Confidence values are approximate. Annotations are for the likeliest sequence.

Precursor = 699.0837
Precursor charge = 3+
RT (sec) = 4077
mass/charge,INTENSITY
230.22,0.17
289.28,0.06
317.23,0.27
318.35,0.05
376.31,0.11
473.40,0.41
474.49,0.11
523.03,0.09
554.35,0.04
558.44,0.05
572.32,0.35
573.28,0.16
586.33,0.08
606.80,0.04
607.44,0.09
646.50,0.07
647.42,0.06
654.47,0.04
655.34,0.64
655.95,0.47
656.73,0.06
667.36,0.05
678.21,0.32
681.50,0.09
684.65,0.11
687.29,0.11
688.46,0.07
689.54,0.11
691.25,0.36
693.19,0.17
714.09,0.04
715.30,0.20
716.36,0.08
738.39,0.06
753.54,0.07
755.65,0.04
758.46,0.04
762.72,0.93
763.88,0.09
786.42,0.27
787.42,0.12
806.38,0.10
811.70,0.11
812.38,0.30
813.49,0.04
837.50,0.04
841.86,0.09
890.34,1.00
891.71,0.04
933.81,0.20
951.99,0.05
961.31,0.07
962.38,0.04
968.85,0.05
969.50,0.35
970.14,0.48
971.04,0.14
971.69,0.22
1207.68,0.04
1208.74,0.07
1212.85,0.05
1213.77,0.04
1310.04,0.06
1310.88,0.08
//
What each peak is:
- 376.31: y1
- 473.40: y2
- 572.32: y3
- 687.29: y4
- 523.03: y5++
- 1212.85: y7
- 606.80: y7++
- 655.34: y8++
- 691.25: y9++
- 755.65: y10++
- 806.38: y11++
- 841.86: y12++
- 890.34: y13++
- 317.23: b1
- 586.33: b4
- 715.30: b5
- 786.42: b6
- 762.72: b11++
- 812.38: b12++
- 554.35: y3-H2O
- 646.50: y8-H2O++
- 753.54: b11-H2O++
- 289.28: a1
- 758.46: a6
- 693.19: precursor-H2O+++
- 474.49: y2 isotope
- 573.28: y3 isotope
- 716.36: b5 isotope
- 787.42: b6 isotope
- 1213.77: y7 isotope
Candidate sequences:
  [+229.1629]-SPATEAPPAK[+229.1629]DVPK[+229.1629] (prob. 99%)
Modifications: a TMT 6/10/11-plex tag on the N-terminus, a TMT 6/10/11-plex tag on K10 and a TMT 6/10/11-plex tag on K14
Calculated monoisotopic mass: 2094.2293 Da
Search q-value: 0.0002
Organism: Paratrimastix pyriformis
Residues whose order the peaks leave open: P8-A9

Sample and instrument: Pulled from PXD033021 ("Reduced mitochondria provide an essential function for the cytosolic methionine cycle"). The material is from Paratrimastix pyriformis. Sample details: material: cells; tmt channels: differential centrifugation subcellular fractions (LOPIT). Peptides were produced with trypsin as the protease. Mass spectrometer Orbitrap Fusion, fragmentation CID. Fragment masses are of low resolution, good to about 0.5 m/z.